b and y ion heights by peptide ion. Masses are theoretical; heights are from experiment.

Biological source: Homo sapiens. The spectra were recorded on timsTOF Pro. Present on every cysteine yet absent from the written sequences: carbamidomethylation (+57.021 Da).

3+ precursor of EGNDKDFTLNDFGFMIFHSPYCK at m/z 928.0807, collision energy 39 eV
469.71	44 y7++
544.24	25 b5
567.26	56 y4
591.78	36 y9++
654.29	22 y5
659.26	10 b6
727.32	46 b13++
791.35	21 y6
806.33	42 b7
824.87	100 y13++
881.89	38 y14++
907.38	23 b8
938.42	23 y7
938.43	20 y15++
1062.49	39 y17++
1064.98	9 b18++
1108.49	41 b19++
1241.56	47 y20++

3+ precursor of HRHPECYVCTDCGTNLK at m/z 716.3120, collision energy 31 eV
260.20	14 y2
294.17	33 b2
329.16	25 b5++
374.24	21 y3
409.18	29 b6++
431.23	6 b3
475.29	6 y4
490.71	38 b7++
532.31	34 y5
534.73	51 y9++
540.25	100 b8++
584.26	25 y10++
620.26	27 b9++
657.32	24 b5
665.79	24 y11++
670.78	13 b10++
692.34	32 y6
728.30	21 b11++
807.37	43 y7
808.31	12 b12++
817.35	22 b6
858.85	13 y14++
887.35	11 b14++
908.41	33 y8
927.38	14 y15++
944.37	26 b15++
980.42	27 b7
1000.91	31 b16++
1068.44	19 y9
1079.48	14 b8
1167.51	24 y10
1239.51	20 b9
1330.58	13 y11

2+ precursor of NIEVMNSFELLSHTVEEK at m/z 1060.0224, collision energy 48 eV
228.13	27 b2
276.16	49 y2
357.18	100 b3
405.20	37 y3
456.25	72 b4
504.27	50 y4
587.29	28 b5
605.31	31 y5
701.33	39 b6
742.37	45 y6
788.36	33 b7
829.41	85 y7
935.43	15 b8
942.49	41 y8
1055.57	51 y9
1064.47	16 b9
1184.62	20 y10
1331.68	24 y11
1418.72	47 y12
1532.76	15 y13
1663.80	7 y14

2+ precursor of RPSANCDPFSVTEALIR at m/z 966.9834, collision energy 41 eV
254.16	34 b2
401.29	34 y3
472.32	100 y4
686.30	51 b6
801.33	56 b7
1132.64	70 y10
1231.55	37 b11

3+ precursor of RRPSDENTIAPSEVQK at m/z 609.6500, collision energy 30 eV
275.17	12 y2
306.66	100 b5++
371.19	33 b6++
374.24	14 y3
428.21	17 b7++
478.73	28 b8++
503.28	12 y4
535.27	21 b9++
570.79	51 b10++
612.32	15 b5
662.83	25 b12++
687.37	23 y6
727.36	83 b13++
758.40	19 y7
776.89	24 b14++
840.92	13 b15++
871.49	27 y8
1086.58	6 y10
1215.62	24 y11

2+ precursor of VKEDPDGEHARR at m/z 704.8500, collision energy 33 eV
472.24	95 b4
539.32	34 y4
684.32	44 b6
725.38	57 y6
870.38	77 b8
937.46	100 y8
1234.58	57 b11

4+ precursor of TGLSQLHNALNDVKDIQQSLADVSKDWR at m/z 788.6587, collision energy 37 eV
346.18	73 y5++
361.20	100 y2
453.23	9 y7++
476.23	45 y3
487.25	18 b5
518.28	53 b10++
545.29	37 y9++
575.30	27 b11++
588.80	89 y10++
600.34	37 b6
632.82	28 b12++
682.35	45 b13++
691.35	40 y5
737.39	37 b7
773.40	39 y13++
790.42	30 y6
851.44	58 b8
894.97	39 y15++
905.45	18 y7
922.47	48 b9
924.48	43 b17++
944.50	23 y16++
976.48	45 y8
988.51	33 b18++
1032.03	25 b19++
1059.03	56 y18++
1088.57	10 b20++
1176.60	53 y10
1208.12	50 y21++
1276.65	17 y22++
1491.79	9 b14

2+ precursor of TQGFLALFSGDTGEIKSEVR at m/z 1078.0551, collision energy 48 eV
287.14	84 b3
434.20	51 b4
490.26	14 y4
547.29	43 b5
618.32	66 b6
618.36	32 y5
731.41	13 b7
731.44	58 y6
860.48	100 y7
878.48	28 b8
1277.63	33 y12
1424.70	16 y13